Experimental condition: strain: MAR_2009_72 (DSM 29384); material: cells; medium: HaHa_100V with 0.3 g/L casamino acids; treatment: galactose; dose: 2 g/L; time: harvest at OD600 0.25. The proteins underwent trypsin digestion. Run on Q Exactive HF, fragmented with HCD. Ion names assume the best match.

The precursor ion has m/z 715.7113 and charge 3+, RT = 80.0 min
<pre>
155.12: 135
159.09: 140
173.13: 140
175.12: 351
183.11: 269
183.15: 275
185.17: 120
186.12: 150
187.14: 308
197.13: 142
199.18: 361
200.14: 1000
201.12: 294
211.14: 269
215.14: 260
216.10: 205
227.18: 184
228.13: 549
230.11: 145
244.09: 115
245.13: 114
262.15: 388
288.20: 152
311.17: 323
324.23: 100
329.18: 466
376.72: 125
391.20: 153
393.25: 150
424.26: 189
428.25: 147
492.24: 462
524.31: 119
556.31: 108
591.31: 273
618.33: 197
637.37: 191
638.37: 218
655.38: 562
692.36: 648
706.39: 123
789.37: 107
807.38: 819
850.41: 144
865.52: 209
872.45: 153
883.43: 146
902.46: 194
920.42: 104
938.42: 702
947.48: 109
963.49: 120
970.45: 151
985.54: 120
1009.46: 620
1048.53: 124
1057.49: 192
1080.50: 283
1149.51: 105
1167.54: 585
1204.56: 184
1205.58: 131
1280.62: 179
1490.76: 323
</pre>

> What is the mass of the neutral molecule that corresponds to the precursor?
Subtract 1.00728 from the m/z and multiply the result by 3: 2144.112 Da.

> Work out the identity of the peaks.
y1+ +R	175.12
y2+ +S	262.15
y3+ +E	391.20
y4+ +T	492.24
y5+ +V	591.31
y6+ +T	692.36
y7+ +D	807.38
y8+ +M	938.42
y9+ +A	1009.46
y10+ +A	1080.50
y11+ +S	1167.54
y12+ +I	1280.62
y14+ +PI	1490.76
b2+ +NI	228.13
b3+ +T	329.18
b5+ +IN	556.31
b6+ +V	655.38
b8+ +PI	865.52
y2-NH3+	245.13
y7-H2O+	789.37
y8-H2O+	920.42
y11-H2O+	1149.51
b3-H2O+	311.17
b4-H2O+	424.26
b6-H2O+	637.37
a2+	200.14
IS-CO internal	173.13
IS-H2O internal	183.11
PI-CO internal	183.15
IT-CO internal	187.14
VP internal	197.13
II-CO internal	199.18
IS internal	201.12
PI internal	211.14
IT internal	215.14
II internal	227.18
SAA internal	230.11
PII internal	324.23
TINV internal	428.25

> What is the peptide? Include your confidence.
NITINVPIISAAMDTVTESR
Confidence in the match: 99%

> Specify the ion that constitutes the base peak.
That's a2+ at m/z 200.14, in other words the first 2 residues (NI), charge 1+, minus CO.

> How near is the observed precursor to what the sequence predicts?
Against the calculated m/z of 715.7122, the error is -1.2 ppm.

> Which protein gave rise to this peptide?
Inosine-5'-monophosphate dehydrogenase (guaB, A0ABY0ULX7, Maribacter dokdonensis), residues 41 to 60 (shared; other genes: 1).